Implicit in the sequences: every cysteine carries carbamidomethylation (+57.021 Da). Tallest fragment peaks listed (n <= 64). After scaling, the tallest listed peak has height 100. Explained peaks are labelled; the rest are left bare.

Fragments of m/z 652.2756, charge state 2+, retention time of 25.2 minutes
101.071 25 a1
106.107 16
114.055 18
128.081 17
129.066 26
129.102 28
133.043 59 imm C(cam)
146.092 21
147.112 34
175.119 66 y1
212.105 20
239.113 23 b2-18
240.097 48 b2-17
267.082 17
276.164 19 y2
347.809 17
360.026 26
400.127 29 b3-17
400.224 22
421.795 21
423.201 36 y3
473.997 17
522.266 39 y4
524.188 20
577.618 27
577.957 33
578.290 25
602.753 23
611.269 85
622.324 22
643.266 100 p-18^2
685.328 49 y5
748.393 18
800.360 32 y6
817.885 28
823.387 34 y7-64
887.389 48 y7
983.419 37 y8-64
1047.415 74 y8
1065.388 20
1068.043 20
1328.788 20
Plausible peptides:
1. QQCSDYVM[+15.9949]TR (prob. 99%)
Molecular formula: C51H82N16O20S2
Calculated mass: 1302.5333 Da
Precursor error: +2.6 ppm
Bond coverage: 8 of 9
Measured neutral mass: 1302.537 Da
Residues the ladder does not order: none

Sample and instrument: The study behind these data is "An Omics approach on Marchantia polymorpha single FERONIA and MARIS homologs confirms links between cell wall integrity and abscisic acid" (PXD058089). Species: Marchantia polymorpha. Sample details: run type: fraction series; material: thallus with rhizoids; pooled conditions: Tak-1, Tak-2, Mpfer-1, Mpmri-1; extract: strong cation exchange fractionation; fraction: SCX fraction 5. Proteolysis: trypsin. Instrument = Q Exactive Plus; fragmentation = HCD.